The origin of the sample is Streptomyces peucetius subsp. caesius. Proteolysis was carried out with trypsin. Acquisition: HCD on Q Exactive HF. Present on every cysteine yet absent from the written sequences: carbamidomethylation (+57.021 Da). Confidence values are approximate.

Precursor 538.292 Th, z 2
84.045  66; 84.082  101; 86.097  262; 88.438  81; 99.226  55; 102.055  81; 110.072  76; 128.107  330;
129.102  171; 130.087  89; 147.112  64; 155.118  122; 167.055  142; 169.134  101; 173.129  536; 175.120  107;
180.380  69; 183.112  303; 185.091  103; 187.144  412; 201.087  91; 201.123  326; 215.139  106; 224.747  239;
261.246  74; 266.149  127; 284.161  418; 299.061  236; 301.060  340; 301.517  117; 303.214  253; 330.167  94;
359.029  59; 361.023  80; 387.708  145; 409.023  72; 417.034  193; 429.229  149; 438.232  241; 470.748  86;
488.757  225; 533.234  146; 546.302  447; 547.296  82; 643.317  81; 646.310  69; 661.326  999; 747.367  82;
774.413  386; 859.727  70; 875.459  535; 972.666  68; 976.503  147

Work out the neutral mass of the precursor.
1074.569 Da, found by subtracting 1.00728 from the m/z and multiplying the difference by 2.

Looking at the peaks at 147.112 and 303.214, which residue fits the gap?
Delta = 156.102; match: arginine (R) (residue mass 156.101).

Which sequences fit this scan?
VTTIDQDRK
Chance of being right: 0.99

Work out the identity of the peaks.
imm(Q-NH3) 84.045, imm(K-NH3) 84.082, imm(L/I) 86.097, y1-H2O 129.102, y1-NH3 130.087, y1 147.112, a2 173.129, b2-H2O 183.112, internal-TI-CO 187.144, b2 201.123, internal-TI 215.139, b3-H2O 284.161, y2 303.214, internal-TID 330.167, y6 2+ 387.708, y7-H2O 2+ 429.229, y7 2+ 438.232, y8 2+ 488.757, y4 546.302, y5-H2O 643.317, y5 661.326, y6 774.413, y7 875.459, y8 976.503

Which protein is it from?
NAD(P)/FAD-dependent oxidoreductase (OGH68_14210, A0ABY6I8F8), residues 82 to 90.

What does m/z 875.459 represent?
The peak at m/z 875.459 is the ion y7, which here means the last 7 residues (TIDQDRK), charge 1+.

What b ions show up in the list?
b2.